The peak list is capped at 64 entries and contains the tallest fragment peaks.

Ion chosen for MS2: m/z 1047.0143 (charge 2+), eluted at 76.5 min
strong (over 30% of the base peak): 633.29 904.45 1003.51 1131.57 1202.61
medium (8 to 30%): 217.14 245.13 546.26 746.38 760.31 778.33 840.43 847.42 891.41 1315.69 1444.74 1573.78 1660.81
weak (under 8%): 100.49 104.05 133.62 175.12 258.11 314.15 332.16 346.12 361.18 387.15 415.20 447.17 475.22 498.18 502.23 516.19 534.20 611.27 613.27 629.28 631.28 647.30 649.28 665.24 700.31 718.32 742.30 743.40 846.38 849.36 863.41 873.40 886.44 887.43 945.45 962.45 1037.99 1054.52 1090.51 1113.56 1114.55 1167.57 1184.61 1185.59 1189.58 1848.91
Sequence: MISTSEEIAQVGTISANGER (confident)
Modifications: none
Theoretical neutral mass: 2092.0106 Da
Share of listed intensity explained: 84%
Ions assigned: 104.05 = immonium M | 175.12 = y1+ | 217.14 = a2+ | 245.13 = b2+ | 314.15 = b3-H2O+ | 332.16 = b3+ | 346.12 = internal-SEE | 361.18 = y3+ | 415.20 = b4-H2O+ | 447.17 = internal-TSEE | 475.22 = y4+ | 502.23 = b5-H2O+ | 546.26 = y5+ | 631.28 = b6-H2O+ | 633.29 = y6+ | 649.28 = b6+ | 746.38 = y7+ | 760.31 = b7-H2O+ | 778.33 = b7+ | 847.42 = y8+ | 863.41 = a8+ | 873.40 = b8-H2O+ | 886.44 = y9-H2O+ | 887.43 = y9-NH3+ | 891.41 = b8+ | 904.45 = y9+ | 962.45 = b9+ | 1003.51 = y10+ | 1090.51 = b10+ | 1113.56 = y11-H2O+ | 1114.55 = y11-NH3+ | 1131.57 = y11+ | 1185.59 = y12-NH3+ | 1189.58 = b11+ | 1202.61 = y12+ | 1315.69 = y13+ | 1444.74 = y14+ | 1573.78 = y15+ | 1660.81 = y16+

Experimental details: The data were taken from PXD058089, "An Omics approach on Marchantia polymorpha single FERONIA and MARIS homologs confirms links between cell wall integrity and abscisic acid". Sample: Marchantia polymorpha. Experimental condition: run type: fraction series; material: thallus with rhizoids; pooled conditions: Tak-1, Tak-2, Mpfer-1, Mpmri-1; extract: strong cation exchange fractionation; fraction: SCX fraction 5. Proteins were digested with trypsin. The peptide ions were fragmented by HCD; the mass spectrometer was Q Exactive Plus.